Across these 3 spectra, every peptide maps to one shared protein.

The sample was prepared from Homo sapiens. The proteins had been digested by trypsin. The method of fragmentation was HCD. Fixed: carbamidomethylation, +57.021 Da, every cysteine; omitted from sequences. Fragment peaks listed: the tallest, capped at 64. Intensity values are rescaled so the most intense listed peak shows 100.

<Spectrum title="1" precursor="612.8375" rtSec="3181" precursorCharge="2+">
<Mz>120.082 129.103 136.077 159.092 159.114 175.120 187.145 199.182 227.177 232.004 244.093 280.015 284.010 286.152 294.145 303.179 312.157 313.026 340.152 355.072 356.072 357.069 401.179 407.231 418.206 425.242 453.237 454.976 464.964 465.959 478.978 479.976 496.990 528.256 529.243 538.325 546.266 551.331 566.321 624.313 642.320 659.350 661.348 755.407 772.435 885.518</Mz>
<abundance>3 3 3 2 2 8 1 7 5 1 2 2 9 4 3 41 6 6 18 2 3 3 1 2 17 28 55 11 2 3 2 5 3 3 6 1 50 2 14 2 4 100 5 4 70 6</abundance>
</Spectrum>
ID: (pyro)-QDLLLLQDQR
Posterior probability: 99%
Assignments:
175.12 → y1
303.18 → y2
418.21 → y3
546.27 → y4
659.35 → y5
772.44 → y6
885.52 → y7
340.15 → b3
453.24 → b4
566.32 → b5
286.15 → y2-NH3
401.18 → y3-NH3
528.26 → y4-H2O
529.24 → y4-NH3
642.32 → y5-NH3
755.41 → y6-NH3
312.16 → a3
425.24 → a4
538.33 → a5
199.18 → internal LL-CO
227.18 → internal LL
244.09 → internal QD

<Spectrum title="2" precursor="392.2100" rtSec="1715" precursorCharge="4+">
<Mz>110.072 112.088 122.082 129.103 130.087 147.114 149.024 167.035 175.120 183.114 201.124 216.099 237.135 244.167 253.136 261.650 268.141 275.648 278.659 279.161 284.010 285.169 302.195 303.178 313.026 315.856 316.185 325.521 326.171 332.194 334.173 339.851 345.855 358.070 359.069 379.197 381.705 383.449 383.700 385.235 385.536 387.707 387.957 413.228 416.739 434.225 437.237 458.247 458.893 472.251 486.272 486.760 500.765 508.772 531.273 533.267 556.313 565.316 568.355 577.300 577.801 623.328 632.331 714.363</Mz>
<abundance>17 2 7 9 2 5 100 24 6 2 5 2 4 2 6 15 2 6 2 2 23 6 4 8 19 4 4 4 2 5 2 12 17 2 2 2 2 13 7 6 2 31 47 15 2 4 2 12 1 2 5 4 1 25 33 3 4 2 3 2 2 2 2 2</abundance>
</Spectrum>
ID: RQQHTLRDPMQR
Posterior probability: 99%
Assignments:
175.12 → y1
303.18 → y2
434.23 → y3
531.27 → y4
268.14 → y6^3
458.25 → y7^2
508.77 → y8^2
577.30 → y9^2
285.17 → b2
413.23 → b3
275.65 → b4^2
326.17 → b5^2
345.86 → b8^3
632.33 → b10^2
533.27 → b4-NH3
623.33 → b10-H2O^2
385.24 → a3
387.71 → parent-H2O^4
387.96 → parent-NH3^4
486.27 → internal TLRD
110.07 → Imm-H
112.09 → Imm-R-NH3
577.80 → y9^2+i

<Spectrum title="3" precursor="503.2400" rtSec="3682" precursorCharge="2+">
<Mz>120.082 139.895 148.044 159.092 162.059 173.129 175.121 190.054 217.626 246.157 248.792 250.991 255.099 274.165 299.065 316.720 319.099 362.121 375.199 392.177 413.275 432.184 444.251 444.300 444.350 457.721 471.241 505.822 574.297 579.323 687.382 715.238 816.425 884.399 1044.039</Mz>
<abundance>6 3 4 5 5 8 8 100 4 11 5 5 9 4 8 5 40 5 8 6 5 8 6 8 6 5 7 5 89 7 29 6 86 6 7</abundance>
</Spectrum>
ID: (ac)-M(ox)ELAQEAR
Posterior probability: 99%
Assignments:
175.12 → y1
246.16 → y2
375.20 → y3
574.30 → y5
687.38 → y6
816.43 → y7
190.05 → b1
319.10 → b2
432.18 → b3
255.10 → b2-CH4SO
162.06 → a1
471.24 → parent-CH4SO^2

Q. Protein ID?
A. HAUS augmin-like complex subunit 5 (HAUS5, O94927).

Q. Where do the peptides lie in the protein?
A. MELAQEAR (1-8), RQQHTLRDPMQR (138-149), QDLLLLQDQR (520-529).

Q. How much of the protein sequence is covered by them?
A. The coverage comes to 30 of 633 residues, or 5%.